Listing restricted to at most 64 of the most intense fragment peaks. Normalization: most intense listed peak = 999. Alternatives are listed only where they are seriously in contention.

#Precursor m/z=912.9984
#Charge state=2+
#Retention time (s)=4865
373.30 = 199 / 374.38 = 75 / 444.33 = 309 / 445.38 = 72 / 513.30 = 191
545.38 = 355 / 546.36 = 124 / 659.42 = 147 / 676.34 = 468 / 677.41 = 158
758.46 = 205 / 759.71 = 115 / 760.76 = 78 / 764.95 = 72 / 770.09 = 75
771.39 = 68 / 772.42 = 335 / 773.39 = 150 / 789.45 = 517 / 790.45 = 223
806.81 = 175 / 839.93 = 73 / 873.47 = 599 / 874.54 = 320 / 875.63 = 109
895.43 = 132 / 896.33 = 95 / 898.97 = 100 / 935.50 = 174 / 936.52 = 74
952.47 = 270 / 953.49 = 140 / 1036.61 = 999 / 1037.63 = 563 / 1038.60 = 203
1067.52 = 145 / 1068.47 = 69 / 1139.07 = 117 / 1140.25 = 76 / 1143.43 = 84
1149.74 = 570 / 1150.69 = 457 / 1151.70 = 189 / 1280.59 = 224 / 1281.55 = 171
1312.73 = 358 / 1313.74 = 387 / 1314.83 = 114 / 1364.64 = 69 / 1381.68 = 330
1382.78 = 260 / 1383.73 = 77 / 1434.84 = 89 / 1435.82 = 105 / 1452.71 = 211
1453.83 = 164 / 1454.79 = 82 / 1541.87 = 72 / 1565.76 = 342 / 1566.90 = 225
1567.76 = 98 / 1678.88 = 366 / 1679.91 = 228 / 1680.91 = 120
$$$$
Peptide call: NVADLYLYDNVTALLK
ID confidence: 90%
Modified residues: none
Calculated mass: 1823.9669 Da
Precursor mass error: +8.4 ppm
Bonds covered: 10 of 15
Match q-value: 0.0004
Fragment assignments: 373.30 [y3] | 444.33 [y4] | 545.38 [y5] | 758.46 [y7] | 873.47 [y8] | 1036.61 [y9] | 1149.74 [y10] | 1312.73 [y11] | 513.30 [b5] | 676.34 [b6] | 789.45 [b7] | 952.47 [b8] | 1067.52 [b9] | 1280.59 [b11] | 1381.68 [b12] | 1452.71 [b13] | 1565.76 [b14] | 1678.88 [b15] | 659.42 [b6-NH3] | 771.39 [b7-H2O] | 772.42 [b7-NH3] | 935.50 [b8-NH3] | 1364.64 [b12-NH3] | 445.38 [y4 M+1] | 546.36 [y5 M+1] | 677.41 [b6 M+1] | 773.39 [b7-NH3 M+1] | 790.45 [b7 M+1] | 874.54 [y8 M+1] | 936.52 [b8-NH3 M+1] | 953.49 [b8 M+1] | 1037.63 [y9 M+1] | 1068.47 [b9 M+1] | 1150.69 [y10 M+1] | 1281.55 [b11 M+1] | 1382.78 [b12 M+1] | 1453.83 [b13 M+1] | 1566.90 [b14 M+1] | 1679.91 [b15 M+1]

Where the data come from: The study's record names Streptococcus agalactiae FSL S3-026 and Streptococcus dysgalactiae subsp. equisimilis SK1249. The peptides come from proteins digested with trypsin. The fragment scans are low resolution (about ±0.5 m/z).